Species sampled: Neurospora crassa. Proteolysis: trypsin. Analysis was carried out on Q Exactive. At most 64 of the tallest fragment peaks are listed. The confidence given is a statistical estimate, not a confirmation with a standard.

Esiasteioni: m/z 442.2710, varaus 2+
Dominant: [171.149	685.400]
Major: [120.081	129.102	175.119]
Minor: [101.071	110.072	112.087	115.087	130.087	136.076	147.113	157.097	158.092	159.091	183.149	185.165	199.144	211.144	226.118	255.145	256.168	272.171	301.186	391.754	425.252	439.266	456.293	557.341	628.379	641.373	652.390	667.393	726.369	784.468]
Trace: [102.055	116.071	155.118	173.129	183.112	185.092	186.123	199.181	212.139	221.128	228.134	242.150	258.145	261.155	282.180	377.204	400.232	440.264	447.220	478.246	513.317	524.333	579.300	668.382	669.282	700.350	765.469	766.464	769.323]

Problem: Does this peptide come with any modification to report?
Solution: No, none to report.

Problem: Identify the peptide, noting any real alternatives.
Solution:
- VVGATPLAR: 0.99

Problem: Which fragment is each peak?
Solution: R-NH3 immonium at 112.09, int VG-CO at 129.10, int VG at 157.10, y1-NH3 at 158.09, a2 at 171.15, y1 at 175.12, int PL-CO at 183.15, b2 at 199.14, int PL at 211.14, int VGA at 228.13, b3 at 256.17, int PLA at 282.18, y4-NH3 at 439.27, y4 at 456.29, y5 at 557.34, y6 at 628.38, y7-H2O at 667.39, y7 at 685.40, y8-H2O at 766.46, y8 at 784.47

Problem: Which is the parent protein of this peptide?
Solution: T-complex protein 1 subunit theta (NCU07567, Q7S1Y6), residues 327 to 335.

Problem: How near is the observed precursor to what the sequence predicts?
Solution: The error is -1.4 ppm, given a calculated m/z of 442.2716.